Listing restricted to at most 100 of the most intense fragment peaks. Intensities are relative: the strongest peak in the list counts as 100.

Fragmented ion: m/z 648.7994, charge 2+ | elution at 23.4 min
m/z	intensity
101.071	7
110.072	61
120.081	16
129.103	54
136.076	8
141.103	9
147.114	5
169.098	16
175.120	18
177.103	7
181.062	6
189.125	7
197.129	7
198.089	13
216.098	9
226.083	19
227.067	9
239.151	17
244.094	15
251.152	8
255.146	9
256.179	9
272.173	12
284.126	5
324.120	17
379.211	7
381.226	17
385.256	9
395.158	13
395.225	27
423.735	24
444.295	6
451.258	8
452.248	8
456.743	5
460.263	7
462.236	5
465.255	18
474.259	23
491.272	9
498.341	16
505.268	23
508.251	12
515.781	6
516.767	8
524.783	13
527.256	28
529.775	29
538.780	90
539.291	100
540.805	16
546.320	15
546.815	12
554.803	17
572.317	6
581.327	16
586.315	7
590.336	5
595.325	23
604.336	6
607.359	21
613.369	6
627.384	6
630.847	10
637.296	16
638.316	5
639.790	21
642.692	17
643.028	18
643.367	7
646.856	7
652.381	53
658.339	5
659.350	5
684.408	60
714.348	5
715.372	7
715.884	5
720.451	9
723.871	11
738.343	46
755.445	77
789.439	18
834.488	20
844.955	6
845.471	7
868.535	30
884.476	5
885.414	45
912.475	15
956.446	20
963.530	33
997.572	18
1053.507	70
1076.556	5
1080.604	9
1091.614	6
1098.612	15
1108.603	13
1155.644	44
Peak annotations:
- 175.120: y1
- 379.211: y3
- 508.251: y4
- 637.296: y5
- 738.343: y6
- 885.414: y7
- 956.446: y8
- 1053.507: y9
- 527.256: y9++
- 244.094: b2
- 226.083: b2-H2O
- 227.067: b2-NH3
- 324.120: b3-NH3
- 395.158: b4-NH3
- 101.071: a1
- 216.098: a2
- 639.790: parent-H2O++
- 284.126: internal DPA
- 120.081: immonium F
Possible identities: {"QDPAFTEEFGR": "99%"}
Mods: none; Molecular formula: C57H81N15O20; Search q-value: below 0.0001; Measured neutral mass: 1295.584 Da
Probable second peptide in the scan: VRPADLHGTEIAGEIIPR (3+), giving b2 256.179, y2 272.173, y3 385.256, y4 498.341, y5 627.384, b6 652.381, y6 684.408, y7 755.445, b7 789.439, y9 997.572, b10 1076.556, y10 1098.612, y11 1155.644

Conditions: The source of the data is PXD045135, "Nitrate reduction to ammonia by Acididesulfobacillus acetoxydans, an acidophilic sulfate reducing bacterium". Source species: Acididesulfobacillus acetoxydans. Sample details: strain: DSM 29876; material: cells; medium: anoxic basal medium with glycerol and yeast extract; time: mid-exponential phase; treatment: nitrate as electron acceptor (20 mM nitrate). The digestion used trypsin. Instrument and fragmentation method: Orbitrap Exploris 480, HCD.